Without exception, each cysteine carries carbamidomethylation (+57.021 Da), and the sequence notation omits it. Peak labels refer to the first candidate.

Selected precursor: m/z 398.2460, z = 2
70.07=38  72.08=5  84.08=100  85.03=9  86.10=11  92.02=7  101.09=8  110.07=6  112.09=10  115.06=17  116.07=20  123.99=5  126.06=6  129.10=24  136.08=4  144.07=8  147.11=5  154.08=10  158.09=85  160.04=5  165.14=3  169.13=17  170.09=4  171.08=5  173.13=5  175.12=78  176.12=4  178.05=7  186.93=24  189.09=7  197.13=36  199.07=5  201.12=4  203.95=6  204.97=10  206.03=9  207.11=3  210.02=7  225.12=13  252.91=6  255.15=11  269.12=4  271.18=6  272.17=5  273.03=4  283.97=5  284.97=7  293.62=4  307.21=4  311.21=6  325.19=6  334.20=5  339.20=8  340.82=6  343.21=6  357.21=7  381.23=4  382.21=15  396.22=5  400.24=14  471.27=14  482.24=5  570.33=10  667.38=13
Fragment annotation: 175.12: y1 | 272.17: y2 | 343.21: y3 | 471.27: y4 | 570.33: y5 | 667.38: y6 | 334.20: y6++ | 158.09: y1-NH3 | 255.15: y2-NH3 | 307.21: b3-H2O | 325.19: int PVQ | 396.22: int PVQA | 70.07: Imm-P | 72.08: Imm-V | 84.08: Imm-K-NH3 | 112.09: Imm-R-NH3
Possible sequences:
1. KPVQAPR: 99%
Chemical formula: C35H62N12O9
Calculated monoisotopic mass: 794.4763 Da
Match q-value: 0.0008
Protein match: Solute carrier family 12 member 5 (Slc12a5, Q91V14)
Stretches of unproven order: none

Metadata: The biological source of the sample is Mus musculus. The study asks how aging changes the amount and protein cargo of extracellular vesicles in the mouse brain. EV fractions were isolated from hemibrains of 4-, 12- and 22-month-old mice (6 per age, both sexes) and profiled by label-free proteomics. Experimental condition: strain: C57BL/6J; material: brain extracellular vesicles. Proteins were digested with trypsin. Analysis was carried out on Q Exactive HF.